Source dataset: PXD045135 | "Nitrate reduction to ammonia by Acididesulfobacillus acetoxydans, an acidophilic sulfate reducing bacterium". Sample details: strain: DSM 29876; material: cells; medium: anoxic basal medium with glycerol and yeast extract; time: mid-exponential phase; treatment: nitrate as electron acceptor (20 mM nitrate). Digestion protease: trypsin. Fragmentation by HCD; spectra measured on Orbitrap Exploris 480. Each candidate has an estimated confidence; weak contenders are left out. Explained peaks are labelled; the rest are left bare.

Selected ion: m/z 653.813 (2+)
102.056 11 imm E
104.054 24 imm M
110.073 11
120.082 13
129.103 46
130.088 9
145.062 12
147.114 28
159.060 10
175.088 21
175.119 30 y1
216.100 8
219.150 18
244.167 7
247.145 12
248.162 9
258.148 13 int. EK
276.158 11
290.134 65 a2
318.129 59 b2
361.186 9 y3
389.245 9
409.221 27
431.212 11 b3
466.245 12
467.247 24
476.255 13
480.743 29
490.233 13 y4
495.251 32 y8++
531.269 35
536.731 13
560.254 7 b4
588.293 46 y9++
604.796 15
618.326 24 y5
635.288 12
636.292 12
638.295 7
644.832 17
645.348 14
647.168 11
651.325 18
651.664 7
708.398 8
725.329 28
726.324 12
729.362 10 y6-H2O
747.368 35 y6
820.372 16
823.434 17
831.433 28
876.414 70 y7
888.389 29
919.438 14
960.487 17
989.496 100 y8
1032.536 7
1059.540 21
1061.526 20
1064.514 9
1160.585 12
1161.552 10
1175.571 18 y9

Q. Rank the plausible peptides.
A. MWLEEKEGER
ID confidence: 99%

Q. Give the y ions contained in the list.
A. y1, y3, y4, y5, y6, y7, y8 and y9.

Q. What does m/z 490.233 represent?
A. m/z 490.233 is due to y4, that is, the last 4 residues (EGER), charge 1+.

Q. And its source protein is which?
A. CoB--CoM heterodisulfide reductase iron-sulfur subunit D (DEACI_0461, A0A8S0WE39), residues 624 to 633.